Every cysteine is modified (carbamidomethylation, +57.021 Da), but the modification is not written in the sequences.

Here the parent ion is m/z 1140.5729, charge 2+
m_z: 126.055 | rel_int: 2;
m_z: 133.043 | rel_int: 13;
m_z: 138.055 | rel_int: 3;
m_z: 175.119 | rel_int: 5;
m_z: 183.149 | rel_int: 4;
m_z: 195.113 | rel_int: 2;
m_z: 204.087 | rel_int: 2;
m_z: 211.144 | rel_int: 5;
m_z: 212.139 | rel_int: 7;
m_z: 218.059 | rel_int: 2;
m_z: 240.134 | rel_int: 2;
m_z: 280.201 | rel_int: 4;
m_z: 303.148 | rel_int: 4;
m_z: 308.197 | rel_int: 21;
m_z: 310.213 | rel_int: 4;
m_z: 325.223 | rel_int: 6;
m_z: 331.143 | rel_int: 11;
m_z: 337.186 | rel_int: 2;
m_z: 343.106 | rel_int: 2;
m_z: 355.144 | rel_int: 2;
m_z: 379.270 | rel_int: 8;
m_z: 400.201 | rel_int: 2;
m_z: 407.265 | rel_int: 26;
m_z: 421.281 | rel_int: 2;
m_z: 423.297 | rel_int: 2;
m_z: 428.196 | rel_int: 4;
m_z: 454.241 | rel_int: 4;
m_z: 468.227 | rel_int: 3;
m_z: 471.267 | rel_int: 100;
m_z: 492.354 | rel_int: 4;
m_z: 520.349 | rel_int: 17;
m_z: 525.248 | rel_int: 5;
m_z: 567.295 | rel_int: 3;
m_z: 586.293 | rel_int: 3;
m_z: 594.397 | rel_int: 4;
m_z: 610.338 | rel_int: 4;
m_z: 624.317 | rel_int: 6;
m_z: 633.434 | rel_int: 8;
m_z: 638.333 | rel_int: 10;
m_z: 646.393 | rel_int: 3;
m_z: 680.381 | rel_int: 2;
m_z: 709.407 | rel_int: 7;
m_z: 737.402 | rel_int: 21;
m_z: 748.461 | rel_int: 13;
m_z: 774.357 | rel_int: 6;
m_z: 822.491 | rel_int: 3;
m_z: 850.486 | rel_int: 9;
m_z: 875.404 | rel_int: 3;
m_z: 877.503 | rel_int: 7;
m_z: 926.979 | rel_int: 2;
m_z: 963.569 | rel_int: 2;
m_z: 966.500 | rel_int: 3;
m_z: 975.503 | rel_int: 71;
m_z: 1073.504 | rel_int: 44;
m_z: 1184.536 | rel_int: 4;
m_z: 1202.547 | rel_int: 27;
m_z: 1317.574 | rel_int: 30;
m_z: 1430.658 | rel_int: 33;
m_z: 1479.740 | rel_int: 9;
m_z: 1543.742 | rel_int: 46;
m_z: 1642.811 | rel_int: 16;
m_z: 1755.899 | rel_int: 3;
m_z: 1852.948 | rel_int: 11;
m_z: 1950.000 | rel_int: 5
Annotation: 175.119 (y1), 471.267 (y4), 586.293 (y5), 774.357 (y7), 875.404 (y8), 1073.504 (y10), 1202.547 (y11), 1317.574 (y12), 1430.658 (y13), 1543.742 (y14), 1642.811 (y15), 1755.899 (y16), 1852.948 (y17), 926.979 (y17++), 1950.000 (y18), 975.503 (y18++), 331.143 (b3), 428.196 (b4), 525.248 (b5), 638.333 (b6), 737.402 (b7), 850.486 (b8), 963.569 (b9), 454.241 (y4-NH3), 1184.536 (y11-H2O), 966.500 (y18-H2O++), 303.148 (a3), 400.201 (a4), 610.338 (a6), 709.407 (a7), 822.491 (a8), 183.149 (internal-PL-CO), 195.113 (internal-PP), 211.144 (internal-PL), 218.059 (internal-GC), 308.197 (internal-PPL), 310.213 (internal-PLV), 355.144 (internal-CPP), 407.265 (internal-PPLV), 423.297 (internal-PLVL), 468.227 (internal-CPPL), 520.349 (internal-PPLVL), 633.434 (internal-PPLVLL), 133.043 (C(cam) immonium)
Candidates, best first:
  IGCPPLVLLDEPTTGMDPQAR - 99%
Elemental formula: C98H162N26O32S2 | Theoretical neutral mass: 2279.1290 Da | Precursor mass error: +1.0 ppm | Share of listed intensity explained: 87% | Bond coverage: 14 of 20 | Protein's organism: Bos taurus | Precursor neutral mass: 2279.131 Da | Cleavage: one end was not made by the enzyme | Stretches of unproven order: I1-C3, P12-T13, G15-M16, P18-A20

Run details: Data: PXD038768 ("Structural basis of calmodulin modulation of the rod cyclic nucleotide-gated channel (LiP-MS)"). The sample originates from Bos taurus. Rod outer segments in LiP buffer, calmodulin titration, 5 min proteinase K or water, boiled, deoxycholate, TCEP/iodoacetamide, trypsin/Lys-C, C18 cleanup; Easy-nLC 1200 C18 120 min gradient, Orbitrap Exploris 480, 41-window DIA; pooled DDA for library. Sample conditions: material: rod outer segment membranes. Cleavage enzyme: trypsin. Spectra were recorded on Orbitrap Exploris 480 using HCD fragmentation.